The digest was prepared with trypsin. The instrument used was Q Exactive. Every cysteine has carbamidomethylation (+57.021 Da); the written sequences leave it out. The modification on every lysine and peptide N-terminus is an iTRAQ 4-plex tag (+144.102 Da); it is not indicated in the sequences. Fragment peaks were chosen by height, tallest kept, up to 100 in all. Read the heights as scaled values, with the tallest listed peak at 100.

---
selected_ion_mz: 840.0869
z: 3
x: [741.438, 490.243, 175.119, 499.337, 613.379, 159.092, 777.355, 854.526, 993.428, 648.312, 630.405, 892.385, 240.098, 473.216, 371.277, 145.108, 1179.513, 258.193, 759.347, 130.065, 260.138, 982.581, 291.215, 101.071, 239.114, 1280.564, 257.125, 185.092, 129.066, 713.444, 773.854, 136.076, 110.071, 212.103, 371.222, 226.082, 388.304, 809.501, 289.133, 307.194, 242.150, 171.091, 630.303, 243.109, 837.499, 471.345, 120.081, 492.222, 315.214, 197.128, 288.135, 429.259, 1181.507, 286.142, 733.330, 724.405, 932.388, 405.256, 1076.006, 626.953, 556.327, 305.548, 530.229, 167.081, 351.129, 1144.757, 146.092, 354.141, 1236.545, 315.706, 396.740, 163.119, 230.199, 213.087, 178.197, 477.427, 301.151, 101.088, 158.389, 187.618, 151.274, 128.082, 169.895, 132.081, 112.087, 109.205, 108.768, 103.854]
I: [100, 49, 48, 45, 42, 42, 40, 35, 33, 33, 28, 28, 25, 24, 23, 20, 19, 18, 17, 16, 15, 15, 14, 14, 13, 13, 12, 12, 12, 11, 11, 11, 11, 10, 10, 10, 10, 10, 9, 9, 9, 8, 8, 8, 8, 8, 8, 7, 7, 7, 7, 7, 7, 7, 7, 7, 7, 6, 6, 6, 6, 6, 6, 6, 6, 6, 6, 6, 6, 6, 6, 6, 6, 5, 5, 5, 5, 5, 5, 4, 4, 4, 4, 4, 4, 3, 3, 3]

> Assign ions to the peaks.
immonium Q (101.07); immonium R-NH3 (112.09); tag ion (145.11); immonium W (159.09); internal PS-H2O (167.08); y1+ (175.12); internal PS (185.09); a1+ (230.20); internal LQ (242.15); internal QN (243.11); internal QQ (257.13); b1+ (258.19); internal TW-CO (260.14); internal TPS (286.14); internal TW (288.14); y2-NH3+ (289.13); b2+ (371.28); a3+ (471.35); y4-NH3+ (473.22); y4+ (490.24); b3+ (499.34); b4+ (613.38); y6-H2O+ (630.30); y6+ (648.31); a5+ (713.44); b5-NH3+ (724.41); b5+ (741.44); y7-H2O+ (759.35); y7+ (777.36); b6-NH3+ (837.50); b6+ (854.53); y8+ (892.39); b7+ (982.58); y9+ (993.43); y10+ (1179.51); y11+ (1280.56)

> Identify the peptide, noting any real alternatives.
LLQNQIQQQTWTDEGTPSMR (very high, 99%)

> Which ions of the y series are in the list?
y1, y4, y6, y7, y8, y9, y10 and y11.

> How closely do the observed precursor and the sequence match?
The m/z calculates to 840.0874, so the error is -0.6 ppm.

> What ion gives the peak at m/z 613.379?
m/z 613.379 = b4+; the first 4 residues (LLQN), charge 1+.

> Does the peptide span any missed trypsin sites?
Zero missed sites.